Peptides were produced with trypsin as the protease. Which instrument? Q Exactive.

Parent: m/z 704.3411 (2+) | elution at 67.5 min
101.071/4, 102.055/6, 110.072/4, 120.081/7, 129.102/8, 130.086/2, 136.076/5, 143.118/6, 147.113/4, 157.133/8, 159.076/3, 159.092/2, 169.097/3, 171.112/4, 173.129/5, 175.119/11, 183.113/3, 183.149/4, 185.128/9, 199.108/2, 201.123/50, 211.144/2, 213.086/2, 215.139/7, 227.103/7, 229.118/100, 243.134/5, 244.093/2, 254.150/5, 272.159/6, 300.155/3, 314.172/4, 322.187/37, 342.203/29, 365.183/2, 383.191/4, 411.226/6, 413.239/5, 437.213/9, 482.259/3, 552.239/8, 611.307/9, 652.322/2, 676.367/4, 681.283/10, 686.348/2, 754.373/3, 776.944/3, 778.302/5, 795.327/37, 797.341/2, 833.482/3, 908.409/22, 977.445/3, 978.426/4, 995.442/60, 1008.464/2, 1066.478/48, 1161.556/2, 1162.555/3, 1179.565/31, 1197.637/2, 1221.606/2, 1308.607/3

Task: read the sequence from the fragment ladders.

Precursor record: m/z 704.3411 | charge 2+ | neutral mass 1406.668 Da.

y series, read from the C-terminus, beginning at water plus a proton (19.018):
y1 175.119: +156.101 = R
y2 322.187: +147.068 = F
y3 437.213: +115.026 = D
y4 552.239: +115.026 = D
y5 681.283: +129.044 = E
y6 795.327: +114.044 = N
y7 908.409: +113.082 = L/I
y8 995.442: +87.033 = S
y9 1066.478: +71.036 = A
y10 1179.565: +113.087 = L/I
y11 1308.607: +129.042 = E
Last y -> MH+ (whole peptide): 99.07 = V

For the b series, read from the N-terminus and start from a proton (1.007):
b2 229.118: +228.111 = a gap that could be D + L/I, or E + V, or M + P
b3 342.203: +113.085 = L/I
b4 413.239: +71.036 = A

Matched to VELASLNEDDFR, 1406.668 Da calc. Telling L from I takes more than these masses.

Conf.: high
Identified fragments: E immonium = 102.055, F immonium = 120.081, internal LA-CO = 157.133, internal AS = 159.076, y1 = 175.119, internal LA = 185.128, a2 = 201.123, internal EL-CO = 215.139, b2 = 229.118, internal EL = 243.134, internal NE = 244.093, internal LAS-H2O = 254.150, internal LAS = 272.159, internal ELA = 314.172, y2 = 322.187, b3 = 342.203, b4 = 413.239, y3 = 437.213, b5-H2O = 482.259, y4 = 552.239, y5 = 681.283, y6-NH3 = 778.302, y6 = 795.327, y7 = 908.409, y8 = 995.442, y9 = 1066.478, y10-H2O = 1161.556, y10-H2O M+1 = 1162.555, y10 = 1179.565, y11 = 1308.607